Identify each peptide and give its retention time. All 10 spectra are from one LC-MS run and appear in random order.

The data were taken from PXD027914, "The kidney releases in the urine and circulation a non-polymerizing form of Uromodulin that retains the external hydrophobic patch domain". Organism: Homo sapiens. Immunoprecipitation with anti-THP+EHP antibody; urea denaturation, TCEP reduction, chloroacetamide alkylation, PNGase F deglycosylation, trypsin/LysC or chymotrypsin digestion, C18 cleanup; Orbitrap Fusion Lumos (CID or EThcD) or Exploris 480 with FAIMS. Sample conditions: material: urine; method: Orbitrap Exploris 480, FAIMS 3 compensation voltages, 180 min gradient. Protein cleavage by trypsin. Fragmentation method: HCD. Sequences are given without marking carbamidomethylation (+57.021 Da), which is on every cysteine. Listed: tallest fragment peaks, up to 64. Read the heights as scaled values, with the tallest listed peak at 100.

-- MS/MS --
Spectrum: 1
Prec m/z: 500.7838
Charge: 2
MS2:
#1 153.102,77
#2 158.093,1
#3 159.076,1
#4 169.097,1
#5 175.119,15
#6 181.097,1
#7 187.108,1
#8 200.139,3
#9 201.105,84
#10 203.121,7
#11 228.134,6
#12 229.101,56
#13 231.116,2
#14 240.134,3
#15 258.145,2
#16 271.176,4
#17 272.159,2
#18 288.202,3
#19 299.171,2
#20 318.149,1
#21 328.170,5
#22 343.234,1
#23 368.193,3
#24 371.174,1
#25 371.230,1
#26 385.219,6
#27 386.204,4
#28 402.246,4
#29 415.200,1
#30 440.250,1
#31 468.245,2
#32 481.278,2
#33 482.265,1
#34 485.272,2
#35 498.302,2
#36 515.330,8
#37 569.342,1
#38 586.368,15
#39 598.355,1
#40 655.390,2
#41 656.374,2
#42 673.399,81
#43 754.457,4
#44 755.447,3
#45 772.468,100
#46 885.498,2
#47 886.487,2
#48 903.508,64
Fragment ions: y7 = 772.47; a2 = 201.11; y6 = 673.40; y8 = 903.51; b2 = 229.10; y1 = 175.12; y5 = 586.37; y4 = 515.33; internal-MV-CO = 203.12; y3-NH3 = 385.22; internal-LN = 228.13; b3 = 328.17; internal-SALN = 386.20; y7-H2O = 754.46; y2-NH3 = 271.18; y3 = 402.25; y2 = 288.20; internal-LN-CO = 200.14; internal-VSA-H2O = 240.13; y7-NH3 = 755.45; y6-NH3 = 656.37; y8-H2O = 885.50; y4-NH3 = 498.30; internal-MV = 231.12; internal-VSA = 258.15; internal-SAL = 272.16; internal-ALN = 299.17; y6-H2O = 655.39; y8-NH3 = 886.49; internal-VS = 187.11; y1-NH3 = 158.09; internal-MVS = 318.15; b4 = 415.20; internal-VSAL = 371.23; y5-NH3 = 569.34; internal-VS-H2O = 169.10; internal-SA = 159.08
Proposed sequence: PMVSALNIR
Certainty: very high, 99%
tR = 86.1 min

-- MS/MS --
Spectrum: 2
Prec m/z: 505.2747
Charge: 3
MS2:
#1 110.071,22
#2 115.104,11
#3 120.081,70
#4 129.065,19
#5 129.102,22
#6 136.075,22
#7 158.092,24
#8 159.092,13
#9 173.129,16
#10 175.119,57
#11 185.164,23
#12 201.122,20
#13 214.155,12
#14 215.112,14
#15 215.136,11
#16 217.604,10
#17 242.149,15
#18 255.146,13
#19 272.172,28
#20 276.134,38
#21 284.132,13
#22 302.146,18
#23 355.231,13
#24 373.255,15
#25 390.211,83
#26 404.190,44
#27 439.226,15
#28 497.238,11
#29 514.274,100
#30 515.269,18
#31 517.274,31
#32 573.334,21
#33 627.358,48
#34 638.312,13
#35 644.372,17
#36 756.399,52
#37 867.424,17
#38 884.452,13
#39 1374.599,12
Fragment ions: y4 = 514.27; imm(F) = 120.08; y1 = 175.12; y6 = 756.40; y5 = 627.36; b3 = 404.19; b2 = 276.13; b4 = 517.27; y2 = 272.17; y1-NH3 = 158.09; y7-NH3 = 867.42; internal-QL = 242.15; y2-NH3 = 255.15; internal-QLL = 355.23; y7 = 884.45; internal-QL-CO = 214.16
Proposed sequence: FQQLLQELNQPR
Certainty: very high, 99%
tR = 74.6 min

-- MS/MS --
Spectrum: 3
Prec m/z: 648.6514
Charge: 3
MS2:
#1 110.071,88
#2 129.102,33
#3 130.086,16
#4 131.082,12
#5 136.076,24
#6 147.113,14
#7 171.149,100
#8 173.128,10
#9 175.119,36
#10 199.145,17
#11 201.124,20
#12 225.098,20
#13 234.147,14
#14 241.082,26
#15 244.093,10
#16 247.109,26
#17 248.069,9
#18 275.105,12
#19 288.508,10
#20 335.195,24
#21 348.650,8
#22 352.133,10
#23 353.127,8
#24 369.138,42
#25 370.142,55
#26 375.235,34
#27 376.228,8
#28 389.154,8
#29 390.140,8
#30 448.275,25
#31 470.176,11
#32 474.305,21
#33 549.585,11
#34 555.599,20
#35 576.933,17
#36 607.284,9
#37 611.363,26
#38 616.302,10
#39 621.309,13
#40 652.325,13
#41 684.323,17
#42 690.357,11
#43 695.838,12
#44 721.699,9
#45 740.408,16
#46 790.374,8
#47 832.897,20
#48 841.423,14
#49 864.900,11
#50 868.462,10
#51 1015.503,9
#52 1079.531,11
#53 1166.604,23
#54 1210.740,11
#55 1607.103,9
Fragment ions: a2 = 171.15; imm(H) = 110.07; y1 = 175.12; y3 = 375.24; y5 = 611.36; imm(Y) = 136.08; y4 = 474.31; b2 = 199.15; y11++ = 684.32; y6 = 740.41; y14-NH3++ = 864.90; y7 = 868.46; y8 = 1015.50; y10-NH3++ = 607.28
Proposed sequence: VVQYSHSQM[+15.9949]QEHVSLR
Certainty: very high, 99%
tR = 18.8 min

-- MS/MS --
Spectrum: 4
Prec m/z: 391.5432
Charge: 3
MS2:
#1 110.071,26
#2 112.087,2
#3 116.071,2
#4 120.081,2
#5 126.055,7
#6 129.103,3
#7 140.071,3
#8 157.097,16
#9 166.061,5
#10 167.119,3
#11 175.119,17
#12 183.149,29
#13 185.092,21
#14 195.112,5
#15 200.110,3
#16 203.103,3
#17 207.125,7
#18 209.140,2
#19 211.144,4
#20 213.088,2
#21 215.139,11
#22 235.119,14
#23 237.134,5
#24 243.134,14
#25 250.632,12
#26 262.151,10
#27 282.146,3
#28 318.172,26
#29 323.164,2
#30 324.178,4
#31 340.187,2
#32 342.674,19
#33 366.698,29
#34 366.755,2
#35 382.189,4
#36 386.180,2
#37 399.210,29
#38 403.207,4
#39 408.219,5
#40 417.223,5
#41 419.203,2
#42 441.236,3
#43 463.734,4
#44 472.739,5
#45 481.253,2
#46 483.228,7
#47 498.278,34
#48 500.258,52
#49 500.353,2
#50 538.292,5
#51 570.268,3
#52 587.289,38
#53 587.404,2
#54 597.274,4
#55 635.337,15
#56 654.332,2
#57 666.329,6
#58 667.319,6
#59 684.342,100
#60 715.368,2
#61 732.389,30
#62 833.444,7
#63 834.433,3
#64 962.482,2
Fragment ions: y4 = 498.28; y6 = 732.39; y6++ = 366.70; y3 = 399.21; a2 = 183.15; imm(H) = 110.07; y5++ = 318.17; y1 = 175.12; y5 = 635.34; internal-LE = 243.13; internal-PH = 235.12; internal-LE-CO = 215.14; y2 = 262.15; y7 = 833.44; internal-PH-CO = 207.13; b5 = 538.29; y8-H2O++ = 472.74; internal-HV = 237.13; y7++ = 417.22; y7-H2O++ = 408.22; b2 = 211.14; b4 = 441.24; y3++ = 200.11; b3 = 340.19; internal-HV-CO = 209.14; y6-NH3 = 715.37; y8 = 962.48; imm(R-NH3) = 112.09; y4-NH3 = 481.25
Proposed sequence: PLETPHVHSR
Certainty: very high, 99%
tR = 24.2 min

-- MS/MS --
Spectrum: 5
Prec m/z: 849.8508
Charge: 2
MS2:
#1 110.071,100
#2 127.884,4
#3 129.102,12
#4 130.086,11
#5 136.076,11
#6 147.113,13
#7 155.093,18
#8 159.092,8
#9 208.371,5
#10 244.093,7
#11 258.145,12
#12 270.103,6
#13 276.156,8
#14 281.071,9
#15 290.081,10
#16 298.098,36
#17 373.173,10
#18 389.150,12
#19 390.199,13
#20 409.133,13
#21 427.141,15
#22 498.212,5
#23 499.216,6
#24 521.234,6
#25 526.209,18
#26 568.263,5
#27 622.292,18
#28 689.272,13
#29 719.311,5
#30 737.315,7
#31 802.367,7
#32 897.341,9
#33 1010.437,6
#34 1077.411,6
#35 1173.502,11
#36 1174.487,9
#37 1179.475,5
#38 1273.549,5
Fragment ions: imm(H) = 110.07; b2 = 298.10; y5 = 622.29; b4 = 526.21; b3 = 427.14; b3-H2O = 409.13; y1 = 147.11; b5 = 689.27; y3 = 390.20; internal-CEV = 389.15; y2-H2O = 258.15; y1-H2O = 129.10; imm(Y) = 136.08; y1-NH3 = 130.09; y9 = 1173.50; y3-NH3 = 373.17; internal-CE = 290.08; y7 = 897.34; y2 = 276.16; y6 = 737.32; b6 = 802.37; internal-NE = 244.09; y4 = 521.23; a2 = 270.10; b8 = 1077.41; y8 = 1010.44; y6-H2O = 719.31; a4 = 498.21
Proposed sequence: HCEVYLCDTMNEK
Certainty: very high, 99%
tR = 35.8 min

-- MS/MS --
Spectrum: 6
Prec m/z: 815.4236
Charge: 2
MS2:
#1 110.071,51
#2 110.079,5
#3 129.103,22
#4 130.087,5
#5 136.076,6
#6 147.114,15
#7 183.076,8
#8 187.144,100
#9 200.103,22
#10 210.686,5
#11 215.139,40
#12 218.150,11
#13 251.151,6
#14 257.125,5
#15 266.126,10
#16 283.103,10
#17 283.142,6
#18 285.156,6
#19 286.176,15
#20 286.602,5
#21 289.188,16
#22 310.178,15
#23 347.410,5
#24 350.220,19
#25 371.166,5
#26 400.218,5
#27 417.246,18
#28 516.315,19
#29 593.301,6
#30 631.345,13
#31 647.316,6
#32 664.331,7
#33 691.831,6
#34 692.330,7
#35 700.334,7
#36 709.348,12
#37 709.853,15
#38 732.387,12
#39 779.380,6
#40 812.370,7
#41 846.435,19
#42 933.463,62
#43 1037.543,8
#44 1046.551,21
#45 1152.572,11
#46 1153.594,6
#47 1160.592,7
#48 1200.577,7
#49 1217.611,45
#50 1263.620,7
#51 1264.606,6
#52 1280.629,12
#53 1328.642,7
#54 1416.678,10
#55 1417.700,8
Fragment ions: imm(H) = 110.07; y1-H2O = 129.10; b3 = 350.22; y1 = 147.11; y11++ 13C = 709.85; y2 = 310.18; y10 = 1280.63; y11++ = 709.35; y9 = 1152.57; y8 = 1037.54; y11 = 1417.70; y11-H2O++ = 700.33; y10-NH3 = 1263.62; b6 = 779.38; b5 = 593.30; imm(Y) = 136.08; internal-LNG = 285.16; y1-NH3 = 130.09
Proposed sequence: VLHQDWLNGKEYK
Certainty: very high, 99%
tR = 34.3 min

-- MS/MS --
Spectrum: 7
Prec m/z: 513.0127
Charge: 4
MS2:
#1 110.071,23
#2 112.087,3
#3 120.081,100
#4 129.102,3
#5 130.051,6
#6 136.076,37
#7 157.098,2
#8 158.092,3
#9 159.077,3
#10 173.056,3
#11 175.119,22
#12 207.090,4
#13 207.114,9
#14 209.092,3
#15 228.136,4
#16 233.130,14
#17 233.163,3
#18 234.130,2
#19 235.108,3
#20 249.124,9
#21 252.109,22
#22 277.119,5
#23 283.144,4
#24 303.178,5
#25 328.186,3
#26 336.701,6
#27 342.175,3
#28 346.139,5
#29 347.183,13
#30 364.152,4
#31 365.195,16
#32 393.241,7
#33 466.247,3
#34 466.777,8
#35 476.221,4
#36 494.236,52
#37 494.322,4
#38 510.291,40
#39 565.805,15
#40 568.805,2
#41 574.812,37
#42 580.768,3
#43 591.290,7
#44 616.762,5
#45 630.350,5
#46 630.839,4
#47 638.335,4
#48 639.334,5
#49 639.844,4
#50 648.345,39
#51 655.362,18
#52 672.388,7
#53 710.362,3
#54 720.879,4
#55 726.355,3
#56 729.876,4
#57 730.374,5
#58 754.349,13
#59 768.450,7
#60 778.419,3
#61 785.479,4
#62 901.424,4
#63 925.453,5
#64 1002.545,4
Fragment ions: imm(F) = 120.08; b4 = 494.24; y8++ = 510.29; y10++ = 648.35; y9++ = 574.81; imm(Y) = 136.08; imm(H) = 110.07; b2 = 252.11; y1 = 175.12; y5-NH3 = 655.36; b3 = 365.20; y9-H2O++ = 565.81; b3-H2O = 347.18; b6 = 754.35; internal-FE-CO = 249.12; internal-SF-CO = 207.11; y7++ = 466.78; y5 = 672.39; y6++ = 393.24; b5 = 591.29; y6-NH3 = 768.45; y5++ = 336.70; y10-H2O++ = 639.33; internal-FE = 277.12; y11++ 13C = 730.37; internal-FES-H2O = 346.14; y8-NH3 = 1002.55; b4-H2O = 476.22; y10-NH3++ = 639.84; internal-FES = 364.15; internal-NL = 228.14; b7 = 901.42; y11-H2O++ = 720.88; y6 = 785.48; y11++ = 729.88; imm(R-NH3) = 112.09; y12++ = 778.42; a6 = 726.36; internal-INN = 342.18; y5-NH3++ = 328.19; internal-SF = 235.11; y1-NH3 = 158.09
Proposed sequence: HNLEPYFESFINNLRR
Certainty: very high, 99%
tR = 100.9 min

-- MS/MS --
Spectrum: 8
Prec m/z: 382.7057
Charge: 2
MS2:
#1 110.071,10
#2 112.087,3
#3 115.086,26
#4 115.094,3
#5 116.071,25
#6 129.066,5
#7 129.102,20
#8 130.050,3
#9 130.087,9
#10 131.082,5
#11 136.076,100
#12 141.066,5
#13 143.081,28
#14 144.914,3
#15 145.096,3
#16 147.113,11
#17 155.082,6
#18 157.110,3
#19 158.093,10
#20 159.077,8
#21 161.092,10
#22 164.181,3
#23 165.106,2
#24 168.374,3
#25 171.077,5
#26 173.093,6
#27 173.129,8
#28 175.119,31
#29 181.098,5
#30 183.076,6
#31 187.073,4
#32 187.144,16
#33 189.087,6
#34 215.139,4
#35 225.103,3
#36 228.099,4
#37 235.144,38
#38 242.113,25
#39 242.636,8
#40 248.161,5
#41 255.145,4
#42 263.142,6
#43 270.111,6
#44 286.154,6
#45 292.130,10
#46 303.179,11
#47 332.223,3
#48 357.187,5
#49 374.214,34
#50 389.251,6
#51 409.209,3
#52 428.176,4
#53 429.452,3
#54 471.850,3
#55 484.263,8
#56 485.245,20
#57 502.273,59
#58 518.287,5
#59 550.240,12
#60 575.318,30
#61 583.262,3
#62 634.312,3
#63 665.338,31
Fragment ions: imm(Y) = 136.08; y5 = 502.27; a2 = 235.14; y4 = 374.21; y6 = 665.34; y1 = 175.12; y5-NH3 = 485.25; y3 = 303.18; internal-YQ = 292.13; y1-NH3 = 158.09; b2 = 263.14; y3-NH3 = 286.15; y4-NH3 = 357.19; internal-AG = 129.07; imm(R-NH3) = 112.09; y1-H2O = 157.11
Proposed sequence: VYQAGAR
Certainty: very high, 99%
tR = 6.2 min

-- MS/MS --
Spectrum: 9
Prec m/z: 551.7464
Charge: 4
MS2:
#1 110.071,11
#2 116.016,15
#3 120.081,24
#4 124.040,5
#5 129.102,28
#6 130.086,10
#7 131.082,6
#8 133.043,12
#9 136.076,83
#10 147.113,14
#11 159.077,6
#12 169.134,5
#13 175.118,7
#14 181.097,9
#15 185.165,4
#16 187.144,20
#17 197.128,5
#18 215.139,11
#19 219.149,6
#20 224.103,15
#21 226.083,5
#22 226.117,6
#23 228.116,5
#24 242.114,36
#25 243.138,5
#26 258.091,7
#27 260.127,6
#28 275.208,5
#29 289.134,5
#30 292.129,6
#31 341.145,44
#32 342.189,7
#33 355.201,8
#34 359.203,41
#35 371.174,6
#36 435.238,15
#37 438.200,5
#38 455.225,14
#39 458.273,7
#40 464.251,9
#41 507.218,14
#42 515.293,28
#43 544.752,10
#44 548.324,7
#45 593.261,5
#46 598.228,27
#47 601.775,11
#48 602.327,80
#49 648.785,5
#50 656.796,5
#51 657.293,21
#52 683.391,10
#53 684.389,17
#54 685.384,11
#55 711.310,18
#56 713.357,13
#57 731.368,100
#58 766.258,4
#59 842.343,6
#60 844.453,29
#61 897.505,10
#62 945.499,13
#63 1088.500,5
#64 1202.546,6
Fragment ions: imm(Y) = 136.08; b4 = 341.15; y1-H2O = 129.10; b6 = 598.23; y11-NH3++ = 657.29; b7 = 711.31; y3 = 435.24; y1 = 147.11; imm(C(cam)) = 133.04; imm(H) = 110.07; y10++ = 601.78; y5 = 685.38; y9++ = 544.75; y1-NH3 = 130.09; y4 = 548.32; internal-PCL = 371.17; y10 = 1202.55; b3 = 226.12; y2 = 275.21; y10-NH3++ = 593.26; y9 = 1088.50; b5 = 438.20; y11-H2O++ = 656.80
Proposed sequence: PGADPCLYQNGGCEHICKK
Certainty: very high, 99%
tR = 22.9 min

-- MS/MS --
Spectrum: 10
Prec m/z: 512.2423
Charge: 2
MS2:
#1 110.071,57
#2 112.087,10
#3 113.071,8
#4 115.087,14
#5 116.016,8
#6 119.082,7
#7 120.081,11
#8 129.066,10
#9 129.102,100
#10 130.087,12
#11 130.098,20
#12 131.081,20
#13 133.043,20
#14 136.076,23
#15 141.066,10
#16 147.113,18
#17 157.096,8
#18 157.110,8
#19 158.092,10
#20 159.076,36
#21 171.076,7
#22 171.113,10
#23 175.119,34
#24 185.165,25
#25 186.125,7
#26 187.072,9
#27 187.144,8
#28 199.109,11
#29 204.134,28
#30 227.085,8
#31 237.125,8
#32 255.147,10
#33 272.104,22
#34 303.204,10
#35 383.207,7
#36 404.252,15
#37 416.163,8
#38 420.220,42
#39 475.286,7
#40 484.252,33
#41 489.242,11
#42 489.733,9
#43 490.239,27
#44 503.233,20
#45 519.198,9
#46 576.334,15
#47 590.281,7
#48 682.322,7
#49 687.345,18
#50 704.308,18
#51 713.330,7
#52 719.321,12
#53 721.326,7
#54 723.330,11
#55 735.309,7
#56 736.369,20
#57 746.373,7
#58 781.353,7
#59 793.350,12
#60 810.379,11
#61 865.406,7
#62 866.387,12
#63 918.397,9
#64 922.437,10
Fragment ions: y1-H2O = 129.10; b2 = 159.08; y2 = 204.13; precursor-H2O++ = 503.23; a2 = 131.08; imm(C(cam)) = 133.04; y7 = 736.37; y1 = 147.11; y4 = 404.25; y6 = 576.33; y1-NH3 = 130.09; y9 = 922.44; y3 = 303.20; b2-H2O = 141.07; y2-H2O = 186.13; y5 = 475.29; y8 = 865.41
Proposed sequence: TGECTATVGK
Certainty: very high, 99%
tR = 15.2 min